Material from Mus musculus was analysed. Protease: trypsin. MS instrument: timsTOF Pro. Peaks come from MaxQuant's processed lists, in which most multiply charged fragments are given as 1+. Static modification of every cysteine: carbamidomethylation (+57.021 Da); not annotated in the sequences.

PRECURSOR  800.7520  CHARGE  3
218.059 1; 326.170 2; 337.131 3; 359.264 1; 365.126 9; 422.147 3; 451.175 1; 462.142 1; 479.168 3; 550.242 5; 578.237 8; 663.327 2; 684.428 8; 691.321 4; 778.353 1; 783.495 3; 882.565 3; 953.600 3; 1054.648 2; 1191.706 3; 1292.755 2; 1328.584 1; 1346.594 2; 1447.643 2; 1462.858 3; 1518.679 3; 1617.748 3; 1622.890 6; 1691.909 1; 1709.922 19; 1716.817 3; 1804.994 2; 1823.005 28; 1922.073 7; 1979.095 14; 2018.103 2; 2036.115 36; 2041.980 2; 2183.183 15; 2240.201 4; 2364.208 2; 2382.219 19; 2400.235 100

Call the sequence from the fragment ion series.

In neutral form, the 3+ precursor at m/z 800.7520 has a mass of 2399.234 Da.

Beginning at water plus a proton (19.018), read the y ions from the C-terminus:
y(n) 359.264: +340.246 = a gap (residues unknown)
y(n) 684.428: +325.164 = a gap (residues unknown)
y(n) 783.495: +99.067 = V
y(n) 882.565: +99.070 = V
y(n) 953.600: +71.035 = A
y(n) 1054.648: +101.048 = T
y(n) 1191.706: +137.058 = H
y(n) 1292.755: +101.049 = T
y(n) 1462.858: +170.103 = perhaps A + V, or G + L/I (order unknown)
y(n) 1622.890: +160.032 = C(+57.02)
y(n) 1709.922: +87.032 = S
y(n) 1823.005: +113.083 = L/I
y(n) 1922.073: +99.068 = V
y(n) 1979.095: +57.022 = G
y(n) 2036.115: +57.020 = G
y(n) 2183.183: +147.068 = F
y(n) 2240.201: +57.018 = G
From the final y ion to the whole peptide (MH+): 160.04 = C(+57.02)

b series read N-terminus first; origin at a proton (1.007):
b2 218.059: +217.052 = perhaps C(+57.02) + G (order unknown)
b3 365.126: +147.067 = F
b4 422.147: +57.021 = G
b5 479.168: +57.021 = G
b6 578.237: +99.069 = V
b7 691.321: +113.084 = L/I
b8 778.353: +87.032 = S
b(n) 1346.594: +568.241 = a gap (residues unknown)
b(n) 1447.643: +101.049 = T
b(n) 1518.679: +71.036 = A
b(n) 1617.748: +99.069 = V
b(n) 1716.817: +99.069 = V
b(n) 2041.980: +325.163 = a gap (residues unknown)
Remainder from the last b ion to MH+ minus water: 340.25 = a gap (residues unknown)

The steps fix CGFGGVLSC[170.103 Da]THTAVV[325.163 Da][340.246 Da], where a mass stands for residues that they leave open. Leu and Ile weigh the same, so both are written L.

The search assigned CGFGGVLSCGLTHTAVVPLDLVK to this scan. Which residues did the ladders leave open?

170.103: GL, 170.106 by calculation
325.163: PLD, 325.164 by calculation
340.246: LVK, 340.247 by calculation
Peptide mass: 2399.234 Da (calculated).

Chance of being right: 99%
Peaks accounted for: y3 = 359.26 | y6 = 684.43 | y7 = 783.50 | y8 = 882.57 | y9 = 953.60 | y10 = 1054.65 | y11 = 1191.71 | y12 = 1292.76 | y14 = 1462.86 | y15 = 1622.89 | y16 = 1709.92 | y17 = 1823.01 | y18 = 1922.07 | y19 = 1979.10 | y20 = 2036.12 | y21 = 2183.18 | y22 = 2240.20 | b2 = 218.06 | b3 = 365.13 | b4 = 422.15 | b5 = 479.17 | b6 = 578.24 | b7 = 691.32 | b8 = 778.35 | b13 = 1346.59 | b14 = 1447.64 | b15 = 1518.68 | b16 = 1617.75 | b17 = 1716.82 | b20 = 2041.98 | y16-H2O = 1691.91 | y17-H2O = 1804.99 | y20-H2O = 2018.10 | b13-H2O = 1328.58 | a3 = 337.13 | a5 = 451.18 | a6 = 550.24 | a7 = 663.33 | prec = 2400.24 | int PLD = 326.17